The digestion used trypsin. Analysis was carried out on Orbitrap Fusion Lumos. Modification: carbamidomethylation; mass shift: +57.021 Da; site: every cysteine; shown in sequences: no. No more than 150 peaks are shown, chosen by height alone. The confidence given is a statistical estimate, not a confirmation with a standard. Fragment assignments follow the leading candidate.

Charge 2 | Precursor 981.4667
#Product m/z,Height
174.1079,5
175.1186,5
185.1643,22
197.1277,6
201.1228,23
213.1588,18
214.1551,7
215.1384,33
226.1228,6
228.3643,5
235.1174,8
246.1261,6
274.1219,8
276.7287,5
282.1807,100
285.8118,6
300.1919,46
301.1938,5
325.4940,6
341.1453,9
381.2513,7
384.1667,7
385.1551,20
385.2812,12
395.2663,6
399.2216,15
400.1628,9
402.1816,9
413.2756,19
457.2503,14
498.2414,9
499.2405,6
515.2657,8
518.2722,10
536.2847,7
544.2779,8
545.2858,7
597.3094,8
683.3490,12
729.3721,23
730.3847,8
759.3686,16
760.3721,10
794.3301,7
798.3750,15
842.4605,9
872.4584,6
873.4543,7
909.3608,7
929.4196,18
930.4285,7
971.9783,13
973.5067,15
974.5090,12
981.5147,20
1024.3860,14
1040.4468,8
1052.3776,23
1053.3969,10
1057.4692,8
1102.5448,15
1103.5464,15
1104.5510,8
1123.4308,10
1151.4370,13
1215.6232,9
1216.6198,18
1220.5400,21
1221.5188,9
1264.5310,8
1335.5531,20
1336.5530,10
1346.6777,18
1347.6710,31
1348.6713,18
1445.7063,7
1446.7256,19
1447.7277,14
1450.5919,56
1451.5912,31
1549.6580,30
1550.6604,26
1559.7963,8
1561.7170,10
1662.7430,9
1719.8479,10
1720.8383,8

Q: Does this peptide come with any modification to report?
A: None to report.

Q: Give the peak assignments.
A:
ion	m/z
y2	215.1384
y4	399.2216
y5	536.2847
y6	683.3490
y7	798.3750
y8	929.4196
y9	1057.4692
y10	1220.5400
y11	1335.5531
y12	1450.5919
y13	1549.6580
y14	1662.7430
b2	201.1228
b3	300.1919
b4	413.2756
y2-H2O	197.1277
y5-H2O	518.2722
y9-NH3	1040.4468
b3-H2O	282.1807
b4-H2O	395.2663
a4	385.2812
VL-CO internal	185.1643
VL internal	213.1588
HP internal	235.1174
DFH internal	400.1628
b3 iso1	301.1938
y8 iso1	930.4285
y11 iso1	1336.5530
y12 iso1	1451.5912
y13 iso1	1550.6604

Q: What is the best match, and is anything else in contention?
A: LSVLVDDYQMDFHPSPV, probability 99%

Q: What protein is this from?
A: Mitofusin-2 (MFN2, O95140), residues 441 to 457.

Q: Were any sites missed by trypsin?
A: No missed cleavages.